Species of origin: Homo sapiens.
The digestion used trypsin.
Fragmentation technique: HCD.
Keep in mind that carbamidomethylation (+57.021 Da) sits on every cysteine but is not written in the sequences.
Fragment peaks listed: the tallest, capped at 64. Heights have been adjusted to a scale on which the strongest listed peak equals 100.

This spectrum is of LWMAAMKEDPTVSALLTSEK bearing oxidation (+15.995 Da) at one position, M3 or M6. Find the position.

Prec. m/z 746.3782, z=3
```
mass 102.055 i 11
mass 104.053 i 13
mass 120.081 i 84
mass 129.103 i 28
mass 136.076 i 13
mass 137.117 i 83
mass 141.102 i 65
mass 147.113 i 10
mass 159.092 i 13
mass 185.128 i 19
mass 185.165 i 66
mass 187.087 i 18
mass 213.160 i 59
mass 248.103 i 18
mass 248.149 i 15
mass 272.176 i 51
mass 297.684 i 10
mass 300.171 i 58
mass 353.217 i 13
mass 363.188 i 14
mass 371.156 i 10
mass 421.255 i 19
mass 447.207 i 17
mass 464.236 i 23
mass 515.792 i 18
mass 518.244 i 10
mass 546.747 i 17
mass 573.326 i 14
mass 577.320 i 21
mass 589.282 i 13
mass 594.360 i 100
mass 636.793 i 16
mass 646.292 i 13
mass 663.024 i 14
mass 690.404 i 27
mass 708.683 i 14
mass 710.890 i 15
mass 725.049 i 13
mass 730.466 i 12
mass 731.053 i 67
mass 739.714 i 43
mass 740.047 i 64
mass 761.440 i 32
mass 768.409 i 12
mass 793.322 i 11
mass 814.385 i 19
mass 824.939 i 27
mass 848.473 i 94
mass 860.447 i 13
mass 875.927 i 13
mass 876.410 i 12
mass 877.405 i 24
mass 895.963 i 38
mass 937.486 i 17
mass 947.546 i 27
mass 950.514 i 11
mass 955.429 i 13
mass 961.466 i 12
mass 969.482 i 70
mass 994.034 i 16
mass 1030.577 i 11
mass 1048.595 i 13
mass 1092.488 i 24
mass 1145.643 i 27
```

Site = M3; peptide = LWM[+15.9949]AAMKEDPTVSALLTSEK. b5 at 589.282, y16²⁺ at 860.447 and y17²⁺ at 895.963 can be matched with the modification on M3, but not with it on M6.

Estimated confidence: 0.99
Ions assigned: [(848.473, "y8"), (969.482, "y18²⁺"), (300.171, "b2"), (272.176, "a2"), (895.963, "y17²⁺"), (761.440, "y7"), (129.103, "y1-H2O"), (1145.643, "y11"), (947.546, "y9"), (690.404, "y6"), (1092.488, "b9"), (464.236, "y4"), (577.320, "y5"), (185.128, "internal AL"), (515.792, "y10-H2O²⁺"), (937.486, "y18-CH4SO²⁺"), (546.747, "b9²⁺"), (447.207, "b3"), (636.793, "b11-H2O²⁺"), (573.326, "y11²⁺"), (363.188, "y3"), (708.683, "y19³⁺"), (860.447, "y16²⁺"), (589.282, "b5"), (159.092, "Imm-W"), (725.049, "precursor-CH4SO³⁺"), (104.053, "Imm-M"), (1048.595, "y10"), (102.055, "Imm-E"), (1030.577, "y10-H2O"), (147.113, "y1"), (518.244, "b4")]